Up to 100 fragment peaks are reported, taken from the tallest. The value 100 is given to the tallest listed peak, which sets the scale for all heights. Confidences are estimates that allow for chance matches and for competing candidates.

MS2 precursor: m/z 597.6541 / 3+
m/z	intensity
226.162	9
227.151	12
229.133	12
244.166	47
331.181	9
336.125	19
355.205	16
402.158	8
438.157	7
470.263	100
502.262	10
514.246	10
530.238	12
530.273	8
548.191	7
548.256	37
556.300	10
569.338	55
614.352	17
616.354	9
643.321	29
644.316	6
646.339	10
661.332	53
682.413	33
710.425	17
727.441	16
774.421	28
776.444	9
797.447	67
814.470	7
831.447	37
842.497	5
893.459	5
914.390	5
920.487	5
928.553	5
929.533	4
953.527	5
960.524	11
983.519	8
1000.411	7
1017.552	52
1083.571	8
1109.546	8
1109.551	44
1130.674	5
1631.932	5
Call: KGM(ox)NTLIGYDLVPEPK (confidence 99%)
PTMs: oxidation on M3
Chemical formula: C80H131N19O25S
Theoretical neutral mass: 1789.9284 Da
Bonds covered: 9 of 15
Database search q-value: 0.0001
Precursor neutral mass: 1789.940 Da
Annotated peaks: y(2) 244.166, y(4) 470.263, y(5) 569.338, y(6) 682.413, y(7) 797.447, y(8) 960.524, b(5) 548.256, b(6) 661.332, b(7) 774.421, b(8) 831.447, b(10) 1109.546, y(3)-H2O 355.205, b(5)-H2O 530.238, b(6)-H2O 643.321, b(6)-NH3 644.316, b(7)-CH4SO 710.425

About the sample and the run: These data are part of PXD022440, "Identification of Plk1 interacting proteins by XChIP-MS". Species of origin: Xenopus laevis. Experimental condition: material: chromatin immunoprecipitate from sperm nuclei replicated in egg extract; extract: formaldehyde cross-linked chromatin immunoprecipitation, in-gel tryptic digest. Proteins were proteolysed with trypsin. The spectra were recorded on TripleTOF 4600.